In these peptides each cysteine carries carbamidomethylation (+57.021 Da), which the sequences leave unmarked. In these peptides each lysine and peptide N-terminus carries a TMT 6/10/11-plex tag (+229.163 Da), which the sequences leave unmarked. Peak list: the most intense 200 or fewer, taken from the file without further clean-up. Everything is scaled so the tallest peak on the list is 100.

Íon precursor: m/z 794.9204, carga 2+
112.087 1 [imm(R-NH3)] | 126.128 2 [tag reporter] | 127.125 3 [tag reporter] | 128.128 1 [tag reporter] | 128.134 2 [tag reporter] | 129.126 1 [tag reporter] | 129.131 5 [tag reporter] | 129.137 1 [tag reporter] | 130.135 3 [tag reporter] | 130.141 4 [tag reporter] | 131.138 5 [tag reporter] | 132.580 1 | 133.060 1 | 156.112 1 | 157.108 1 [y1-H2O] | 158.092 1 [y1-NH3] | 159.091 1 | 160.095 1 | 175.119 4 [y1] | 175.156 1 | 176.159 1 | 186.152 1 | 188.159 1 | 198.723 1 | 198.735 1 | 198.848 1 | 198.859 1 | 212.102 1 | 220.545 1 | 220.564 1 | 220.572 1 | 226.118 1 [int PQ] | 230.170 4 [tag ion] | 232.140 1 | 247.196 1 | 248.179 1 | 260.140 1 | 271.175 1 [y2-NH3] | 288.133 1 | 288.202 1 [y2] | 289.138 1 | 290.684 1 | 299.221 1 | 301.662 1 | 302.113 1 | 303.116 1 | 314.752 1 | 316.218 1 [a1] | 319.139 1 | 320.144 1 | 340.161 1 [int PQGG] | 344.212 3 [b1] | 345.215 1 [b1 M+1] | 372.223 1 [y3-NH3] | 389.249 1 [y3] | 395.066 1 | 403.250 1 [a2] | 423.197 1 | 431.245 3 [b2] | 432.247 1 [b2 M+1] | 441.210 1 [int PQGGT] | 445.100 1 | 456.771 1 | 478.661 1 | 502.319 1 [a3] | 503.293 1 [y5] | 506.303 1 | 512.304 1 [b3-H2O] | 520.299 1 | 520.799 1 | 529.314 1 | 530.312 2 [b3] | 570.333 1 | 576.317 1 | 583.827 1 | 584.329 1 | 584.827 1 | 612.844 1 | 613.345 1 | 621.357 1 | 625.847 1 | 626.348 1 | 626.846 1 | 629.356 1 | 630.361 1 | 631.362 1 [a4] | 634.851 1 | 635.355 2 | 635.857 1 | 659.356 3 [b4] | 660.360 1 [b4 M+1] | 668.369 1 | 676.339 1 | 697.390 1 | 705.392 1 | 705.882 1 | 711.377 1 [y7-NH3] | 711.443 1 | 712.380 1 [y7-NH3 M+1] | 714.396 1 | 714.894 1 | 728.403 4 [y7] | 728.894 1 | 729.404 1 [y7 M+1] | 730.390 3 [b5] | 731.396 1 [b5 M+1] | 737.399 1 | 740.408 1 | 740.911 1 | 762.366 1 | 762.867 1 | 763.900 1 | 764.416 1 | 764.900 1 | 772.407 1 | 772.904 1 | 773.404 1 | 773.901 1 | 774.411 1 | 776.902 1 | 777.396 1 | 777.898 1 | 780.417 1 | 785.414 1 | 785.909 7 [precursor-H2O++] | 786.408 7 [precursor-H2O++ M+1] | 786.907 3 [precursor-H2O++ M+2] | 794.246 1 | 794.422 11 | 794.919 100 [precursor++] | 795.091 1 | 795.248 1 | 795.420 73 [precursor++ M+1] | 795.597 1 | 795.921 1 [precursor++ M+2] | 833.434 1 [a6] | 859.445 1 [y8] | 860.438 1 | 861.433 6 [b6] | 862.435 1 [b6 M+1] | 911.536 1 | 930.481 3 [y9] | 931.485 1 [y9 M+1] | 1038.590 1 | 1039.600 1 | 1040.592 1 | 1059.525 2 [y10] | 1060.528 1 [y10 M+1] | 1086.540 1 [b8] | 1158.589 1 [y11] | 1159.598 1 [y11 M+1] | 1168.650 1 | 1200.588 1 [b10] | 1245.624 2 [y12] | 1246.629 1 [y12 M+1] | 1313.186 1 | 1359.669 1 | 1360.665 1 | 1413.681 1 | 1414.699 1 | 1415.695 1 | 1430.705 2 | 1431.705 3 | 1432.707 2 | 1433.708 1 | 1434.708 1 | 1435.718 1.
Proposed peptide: NSVEAMPQGGTLR (0.99)
Chemical formula: C63[13C]4H114N19[15N]O22S
Observed mass: 1587.826 Da

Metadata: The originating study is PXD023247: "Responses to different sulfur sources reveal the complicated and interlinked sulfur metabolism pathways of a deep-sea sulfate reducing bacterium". Species sampled: Oceanidesulfovibrio marinus. Sample details: run type: fraction series; strain: CS1; material: cells. Enzyme: trypsin. These are HCD spectra acquired on Q Exactive Plus.